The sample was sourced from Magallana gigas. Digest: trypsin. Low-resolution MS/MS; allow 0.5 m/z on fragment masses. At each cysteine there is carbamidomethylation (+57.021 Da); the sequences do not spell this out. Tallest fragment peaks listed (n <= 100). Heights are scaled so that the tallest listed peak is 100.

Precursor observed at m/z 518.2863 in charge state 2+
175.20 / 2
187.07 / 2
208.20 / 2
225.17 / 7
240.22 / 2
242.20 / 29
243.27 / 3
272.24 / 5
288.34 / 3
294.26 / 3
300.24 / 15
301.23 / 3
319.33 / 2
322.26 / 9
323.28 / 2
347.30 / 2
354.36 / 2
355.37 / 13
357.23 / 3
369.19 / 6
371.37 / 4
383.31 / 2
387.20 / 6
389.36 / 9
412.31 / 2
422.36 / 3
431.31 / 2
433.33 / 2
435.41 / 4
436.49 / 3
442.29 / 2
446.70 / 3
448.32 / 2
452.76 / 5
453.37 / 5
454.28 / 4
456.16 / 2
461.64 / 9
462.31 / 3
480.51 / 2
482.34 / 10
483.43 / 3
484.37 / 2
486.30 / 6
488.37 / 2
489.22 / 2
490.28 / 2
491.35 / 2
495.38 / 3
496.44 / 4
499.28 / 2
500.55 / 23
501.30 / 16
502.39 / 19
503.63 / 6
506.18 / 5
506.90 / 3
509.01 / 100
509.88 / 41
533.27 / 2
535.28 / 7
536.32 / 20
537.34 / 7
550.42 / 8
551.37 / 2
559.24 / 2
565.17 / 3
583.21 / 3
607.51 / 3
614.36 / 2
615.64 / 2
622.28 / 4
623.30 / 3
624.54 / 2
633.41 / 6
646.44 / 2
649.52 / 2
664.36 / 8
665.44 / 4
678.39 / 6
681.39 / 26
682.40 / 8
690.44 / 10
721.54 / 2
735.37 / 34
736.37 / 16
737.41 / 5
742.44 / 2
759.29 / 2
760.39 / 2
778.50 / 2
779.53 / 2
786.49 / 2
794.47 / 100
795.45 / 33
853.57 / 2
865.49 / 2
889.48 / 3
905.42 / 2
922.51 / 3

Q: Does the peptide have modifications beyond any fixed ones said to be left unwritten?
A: Nope.

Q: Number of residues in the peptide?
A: 8 residues.

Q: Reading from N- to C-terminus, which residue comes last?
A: It is lysine (K).

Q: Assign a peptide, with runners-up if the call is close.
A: {"IQLMQQFK": "near certain"}

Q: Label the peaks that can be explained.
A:
- y2, 294.26
- y3, 422.36
- y4, 550.42
- y5, 681.39
- y6, 794.47
- y7, 922.51
- y7++, 461.64
- b2, 242.20
- b3, 355.37
- b4, 486.30
- b5, 614.36
- b6, 742.44
- b7, 889.48
- y5-NH3, 664.36
- b2-NH3, 225.17
- precursor-H2O++, 509.01
- y4 isotope, 551.37
- y5-NH3 isotope, 665.44
- y5 isotope, 682.40
- y6 isotope, 795.45

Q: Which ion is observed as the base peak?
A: m/z 794.47 is assigned as y6, that is, the last 6 residues (LMQQFK), charge 1+.